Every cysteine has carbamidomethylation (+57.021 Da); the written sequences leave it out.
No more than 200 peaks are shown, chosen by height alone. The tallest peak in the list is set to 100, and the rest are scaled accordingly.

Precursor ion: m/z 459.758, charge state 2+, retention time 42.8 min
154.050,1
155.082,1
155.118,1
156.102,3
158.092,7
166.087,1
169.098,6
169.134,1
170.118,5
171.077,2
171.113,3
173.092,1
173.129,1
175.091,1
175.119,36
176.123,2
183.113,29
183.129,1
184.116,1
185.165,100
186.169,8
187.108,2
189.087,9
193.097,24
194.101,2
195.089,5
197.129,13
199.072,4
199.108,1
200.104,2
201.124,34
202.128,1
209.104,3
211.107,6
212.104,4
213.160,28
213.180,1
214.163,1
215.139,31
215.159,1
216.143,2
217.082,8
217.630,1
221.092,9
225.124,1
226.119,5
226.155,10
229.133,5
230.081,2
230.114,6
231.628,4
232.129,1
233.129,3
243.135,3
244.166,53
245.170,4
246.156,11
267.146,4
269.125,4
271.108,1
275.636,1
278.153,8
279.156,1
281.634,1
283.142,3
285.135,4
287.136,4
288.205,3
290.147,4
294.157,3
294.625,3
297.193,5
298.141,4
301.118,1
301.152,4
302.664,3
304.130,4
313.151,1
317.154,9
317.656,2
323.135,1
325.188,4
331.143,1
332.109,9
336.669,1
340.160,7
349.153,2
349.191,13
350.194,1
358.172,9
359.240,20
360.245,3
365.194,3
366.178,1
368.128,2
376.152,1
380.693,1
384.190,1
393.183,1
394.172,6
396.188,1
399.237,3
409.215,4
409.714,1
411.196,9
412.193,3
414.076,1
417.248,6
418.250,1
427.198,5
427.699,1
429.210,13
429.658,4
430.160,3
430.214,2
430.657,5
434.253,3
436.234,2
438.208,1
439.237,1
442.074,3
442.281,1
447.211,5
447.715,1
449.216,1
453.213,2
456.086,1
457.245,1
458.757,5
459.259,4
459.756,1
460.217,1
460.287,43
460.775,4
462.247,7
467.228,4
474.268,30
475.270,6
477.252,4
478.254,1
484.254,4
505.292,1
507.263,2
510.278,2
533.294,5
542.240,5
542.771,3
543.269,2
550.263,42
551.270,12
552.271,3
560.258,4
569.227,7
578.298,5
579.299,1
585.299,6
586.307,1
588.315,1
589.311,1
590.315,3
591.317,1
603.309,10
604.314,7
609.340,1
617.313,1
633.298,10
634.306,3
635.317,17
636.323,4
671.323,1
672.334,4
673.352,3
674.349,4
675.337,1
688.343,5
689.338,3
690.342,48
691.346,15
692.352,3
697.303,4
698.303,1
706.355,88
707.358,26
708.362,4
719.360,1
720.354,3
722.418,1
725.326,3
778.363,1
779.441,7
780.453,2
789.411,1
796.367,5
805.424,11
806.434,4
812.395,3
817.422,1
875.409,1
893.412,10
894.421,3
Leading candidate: LVAGTQAMK
Est. probability: 0.99
Modified residues: none
Calculated monoisotopic mass: 917.5004 Da
Explained intensity: 28%
Cleavages seen: 7 of 8
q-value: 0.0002
Protein match: Aldehyde dehydrogenase family protein (SPO3191, Q5LNL2)
Residues: 302-310
Residues whose order the peaks leave open: M8-K9
Peak labels: 185.17 = a2 | 706.36 = y7 | 213.16 = b2 | 707.36 = y7 isotope | 635.32 = y6 | 349.19 = y3 | 805.42 = y8 | 358.17 = internal AGTQ | 186.17 = a2 isotope | 278.15 = y2 | 230.11 = internal AGT | 688.34 = y7-H2O | 578.30 = y5 | 301.15 = internal TQA | 806.43 = y8 isotope | 269.13 = internal GTQ-H2O | 477.25 = y4 | 708.36 = y7 2nd isotope | 287.14 = internal GTQ | 212.10 = internal AGT-H2O | 636.32 = y6 isotope | 283.14 = internal TQA-H2O | 214.16 = b2 isotope | 459.76 = prec^2+ | 617.31 = y6-H2O | 350.19 = y3 isotope | 331.14 = internal QAM | 478.25 = y4 isotope | 579.30 = y5 isotope | 279.16 = y2 isotope

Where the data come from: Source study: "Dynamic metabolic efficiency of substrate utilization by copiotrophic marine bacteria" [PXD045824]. The study covers Alteromonas macleodii and Ruegeria pomeroyi DSS-3. Conditions of this sample: strain: DSS-3; material: cells; medium: acetate. Digest: trypsin. Acquisition was done on Orbitrap Fusion.